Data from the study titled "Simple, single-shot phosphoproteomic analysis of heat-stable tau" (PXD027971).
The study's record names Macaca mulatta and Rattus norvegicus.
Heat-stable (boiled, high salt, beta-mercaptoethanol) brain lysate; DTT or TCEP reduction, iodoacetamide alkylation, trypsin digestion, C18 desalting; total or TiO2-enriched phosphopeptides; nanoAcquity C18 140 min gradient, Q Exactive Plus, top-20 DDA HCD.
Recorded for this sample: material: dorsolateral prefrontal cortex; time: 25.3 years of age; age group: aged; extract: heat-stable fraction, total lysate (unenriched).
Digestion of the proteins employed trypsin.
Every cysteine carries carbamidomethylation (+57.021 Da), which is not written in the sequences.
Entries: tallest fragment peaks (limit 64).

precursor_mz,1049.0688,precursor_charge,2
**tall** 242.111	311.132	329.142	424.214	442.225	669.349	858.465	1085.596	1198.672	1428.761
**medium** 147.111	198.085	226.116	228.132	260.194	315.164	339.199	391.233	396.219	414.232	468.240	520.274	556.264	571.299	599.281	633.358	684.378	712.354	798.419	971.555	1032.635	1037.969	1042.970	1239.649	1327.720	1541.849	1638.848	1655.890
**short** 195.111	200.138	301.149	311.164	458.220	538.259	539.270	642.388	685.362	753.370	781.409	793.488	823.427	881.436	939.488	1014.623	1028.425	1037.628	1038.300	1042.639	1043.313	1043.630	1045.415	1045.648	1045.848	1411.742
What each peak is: 147.111 [y1 +K]; 260.194 [y2 +L]; 391.233 [y3 +M]; 520.274 [y4 +E]; 633.358 [y5 +L]; 858.465 [y7 +PQ]; 971.555 [y8 +L]; 1085.596 [y9 +N]; 1198.672 [y10 +L]; 1327.720 [y11 +E]; 1428.761 [y12 +T]; 1541.849 [y13 +I]; 1655.890 [y14 +N]; 242.111 [b2 +[+42.0106]-AQ]; 329.142 [b3 +S]; 442.225 [b4 +I]; 556.264 [b5 +N]; 669.349 [b6 +I]; 1239.649 [b11]; 1411.742 [y12-NH3]; 1638.848 [y14-NH3]; 311.132 [b3-H2O]; 424.214 [b4-H2O]; 538.259 [b5-H2O]; 753.370 [b7-NH3]; 881.436 [b8-H2O]; 301.149 [a3]; 414.232 [a4]; 200.138 [internal IN-CO]; 226.116 [internal PQ]; 228.132 [internal IN]; 315.164 [internal SIN]; 339.199 [internal LPQ]; 458.220 [internal NITE]; 468.240 [internal PQLE]; 599.281 [internal PQLEM]
Matches: {"[+42.0106]-AQSINITELNLPQLEMLK": "99%"}
Calculated monoisotopic mass: 2096.1187 Da; Precursor error: +2.1 ppm; Matched intensity: 83%; Backbone bonds with an ion: 15 of 17; Measured neutral mass: 2096.123 Da